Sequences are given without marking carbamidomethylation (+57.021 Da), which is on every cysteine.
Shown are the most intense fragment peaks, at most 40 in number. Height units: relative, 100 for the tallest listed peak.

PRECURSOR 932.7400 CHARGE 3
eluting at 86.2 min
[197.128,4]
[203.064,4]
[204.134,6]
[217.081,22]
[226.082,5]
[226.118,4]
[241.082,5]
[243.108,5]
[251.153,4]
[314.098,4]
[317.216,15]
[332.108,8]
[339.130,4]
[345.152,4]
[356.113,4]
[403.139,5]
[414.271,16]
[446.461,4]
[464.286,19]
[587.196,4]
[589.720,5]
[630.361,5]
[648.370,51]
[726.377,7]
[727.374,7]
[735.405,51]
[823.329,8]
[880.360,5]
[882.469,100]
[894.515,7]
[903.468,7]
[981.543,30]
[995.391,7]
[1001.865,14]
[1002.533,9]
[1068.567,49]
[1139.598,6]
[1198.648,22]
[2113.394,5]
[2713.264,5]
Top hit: SEDDSAKFDSN(+0.98)EEDSASVFSPSFGLK (confidence 0.80); or SEDDSAKFDSNEEDSASVFSPSFGLK picked at isotope +1 (confidence 0.10)
The extra dalton could be deamidation or an isotope peak.
Protein's organism: Homo sapiens
Neutral mass: 2795.198 Da
What each peak is for the leading candidate: 882.469 y8; 648.370 y6; 735.405 y7; 1068.567 y10; 981.543 y9; 217.081 b2; 464.286 y4; 317.216 y3; 332.108 b3; 995.391 b9; 1139.598 y11; 630.361 y6-H2O; 880.360 b8; 587.196 b6-H2O; 314.098 b3-H2O; 203.064 int DS

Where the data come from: The sample comes from Homo sapiens. Recorded for this sample: material: cultured cells; fraction: HILIC fraction 13. Protease: trypsin. Fragmentation technique: HCD.